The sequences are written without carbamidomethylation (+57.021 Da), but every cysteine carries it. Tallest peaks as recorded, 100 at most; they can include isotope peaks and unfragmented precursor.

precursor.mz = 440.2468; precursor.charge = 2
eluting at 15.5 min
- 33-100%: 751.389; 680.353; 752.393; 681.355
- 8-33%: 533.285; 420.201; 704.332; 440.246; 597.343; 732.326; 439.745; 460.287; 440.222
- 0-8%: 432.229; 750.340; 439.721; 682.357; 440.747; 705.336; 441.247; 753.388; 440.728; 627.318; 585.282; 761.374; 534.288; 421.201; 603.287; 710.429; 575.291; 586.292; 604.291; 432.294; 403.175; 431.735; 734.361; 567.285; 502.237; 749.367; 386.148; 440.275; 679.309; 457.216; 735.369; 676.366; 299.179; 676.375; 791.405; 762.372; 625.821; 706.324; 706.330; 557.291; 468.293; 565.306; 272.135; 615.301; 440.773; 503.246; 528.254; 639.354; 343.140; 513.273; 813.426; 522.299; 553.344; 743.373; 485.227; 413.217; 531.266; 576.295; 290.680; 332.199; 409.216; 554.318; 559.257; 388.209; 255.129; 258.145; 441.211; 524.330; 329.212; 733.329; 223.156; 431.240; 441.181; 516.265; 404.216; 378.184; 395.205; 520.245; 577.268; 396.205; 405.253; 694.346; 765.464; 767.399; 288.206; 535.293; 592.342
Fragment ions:
| m/z | ion |
|---|---|
| 420.201 | y3 +MNR |
| 533.285 | y4 +I |
| 680.353 | y5 +F |
| 751.389 | y6 +A |
| 460.287 | b4 |
| 272.135 | y2-NH3 |
| 403.175 | y3-NH3 |
| 734.361 | y6-NH3 |
| 432.294 | a4 |
| 431.240 | precursor-H2O++ |
| 431.735 | precursor-NH3++ |
| 440.246 | precursor++ |
| 421.201 | y3 M+1 |
| 440.747 | precursor++ M+1 |
| 534.288 | y4 M+1 |
| 535.293 | y4 M+2 |
| 681.355 | y5 M+1 |
| 682.357 | y5 M+2 |
| 735.369 | y6-NH3 M+1 |
| 752.393 | y6 M+1 |
Peptide: KAFIMNR
Confidence: 98%
Modifications: none | Intensity explained: 58% | Backbone bonds with an ion: 4 of 6 | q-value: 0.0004 | Measured neutral mass: 878.479 Da | Order not fixed by the main ion series: M5-R7

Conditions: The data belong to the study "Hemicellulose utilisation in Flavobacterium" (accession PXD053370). Taxonomy: Flavobacterium sp. F52. Conditions of this sample: material: whole cells; medium: minimal A medium with glucose. The peptides come from proteins digested with trypsin. Tandem mass spectra were obtained on Orbitrap Fusion.